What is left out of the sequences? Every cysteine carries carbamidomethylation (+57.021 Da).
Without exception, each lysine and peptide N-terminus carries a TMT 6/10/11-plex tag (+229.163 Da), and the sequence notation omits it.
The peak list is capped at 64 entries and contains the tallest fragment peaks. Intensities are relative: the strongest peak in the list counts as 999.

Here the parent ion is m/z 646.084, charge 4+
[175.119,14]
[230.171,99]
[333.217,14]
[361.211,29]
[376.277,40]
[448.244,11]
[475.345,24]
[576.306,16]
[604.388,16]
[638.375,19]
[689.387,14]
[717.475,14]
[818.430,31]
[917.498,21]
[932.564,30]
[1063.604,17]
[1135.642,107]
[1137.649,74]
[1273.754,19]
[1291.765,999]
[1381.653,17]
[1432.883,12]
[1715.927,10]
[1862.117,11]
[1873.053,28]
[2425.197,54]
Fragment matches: 175.119 y1, 230.171 tag ion, 1381.653 b7
Top hit: CEKCDTEFPNFKYR
Posterior probability: 60%
Close rivals: something else (40%)

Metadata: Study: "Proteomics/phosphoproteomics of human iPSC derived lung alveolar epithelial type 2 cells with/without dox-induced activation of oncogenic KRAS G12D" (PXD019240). The sample was prepared from Homo sapiens. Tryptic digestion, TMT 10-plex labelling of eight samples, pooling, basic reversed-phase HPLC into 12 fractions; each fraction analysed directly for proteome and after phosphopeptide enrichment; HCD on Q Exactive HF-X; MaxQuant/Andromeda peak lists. Recorded for this sample: strain: iPSC line with NKX2-1 GFP and SFTPC tdTomato reporters; material: iPSC-derived alveolar epithelial type 2 cells; genotype: doxycycline-inducible KRAS G12D in AAVS1; extract: whole proteome; tmt mix: doxycycline vs vehicle. Peptides were produced with trypsin as the protease. The instrument was Q Exactive HF-X. Multiply charged fragments may be listed at their singly charged m/z, since the data were charge-deconvoluted.